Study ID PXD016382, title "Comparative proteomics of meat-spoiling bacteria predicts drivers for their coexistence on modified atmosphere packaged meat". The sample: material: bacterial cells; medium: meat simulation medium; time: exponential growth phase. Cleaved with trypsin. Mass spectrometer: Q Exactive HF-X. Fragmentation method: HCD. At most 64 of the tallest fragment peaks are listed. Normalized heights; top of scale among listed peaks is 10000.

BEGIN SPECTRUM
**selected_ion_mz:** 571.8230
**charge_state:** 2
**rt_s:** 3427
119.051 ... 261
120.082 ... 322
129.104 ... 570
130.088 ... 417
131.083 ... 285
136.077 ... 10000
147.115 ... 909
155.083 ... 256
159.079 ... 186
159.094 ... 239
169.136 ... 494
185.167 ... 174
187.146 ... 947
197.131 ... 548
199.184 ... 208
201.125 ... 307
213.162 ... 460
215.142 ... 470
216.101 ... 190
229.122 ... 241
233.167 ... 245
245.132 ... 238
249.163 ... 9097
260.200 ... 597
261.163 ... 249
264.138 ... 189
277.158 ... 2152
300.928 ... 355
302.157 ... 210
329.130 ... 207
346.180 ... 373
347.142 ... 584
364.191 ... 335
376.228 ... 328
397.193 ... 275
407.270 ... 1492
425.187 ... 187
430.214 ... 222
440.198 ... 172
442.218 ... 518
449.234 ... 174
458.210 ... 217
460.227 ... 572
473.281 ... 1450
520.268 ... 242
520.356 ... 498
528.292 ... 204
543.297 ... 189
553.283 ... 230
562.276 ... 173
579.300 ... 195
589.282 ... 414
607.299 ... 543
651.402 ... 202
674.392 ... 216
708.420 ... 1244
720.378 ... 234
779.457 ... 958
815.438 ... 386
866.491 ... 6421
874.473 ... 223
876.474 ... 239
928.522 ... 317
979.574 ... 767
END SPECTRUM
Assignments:
y1 +K	147.115
y2 +L	260.200
y3 +F	407.270
y4 +I	520.356
y5 +M	651.402
y6 +G	708.420
y7 +A	779.457
y8 +S	866.491
y9 +L	979.574
b2 +YL	277.158
b3 +S	364.191
y1-H2O	129.104
y1-NH3	130.088
b3-H2O	346.180
a2	249.163
SA-CO internal	131.083
SA internal	159.079
LS internal	201.125
SAG internal	216.101
IF-CO internal	233.167
IF internal	261.163
GMI internal	302.157
SAGM internal	347.142
imm(F)	120.082
imm(Y)	136.077
First choice: YLSAGMIFLK
P(correct): 0.99
Alternatives: -
Molecular formula: C55H87N11O13S; Mass error: +9.5 ppm; Matched intensity: 75%; Peptide ends: one end was not made by the enzyme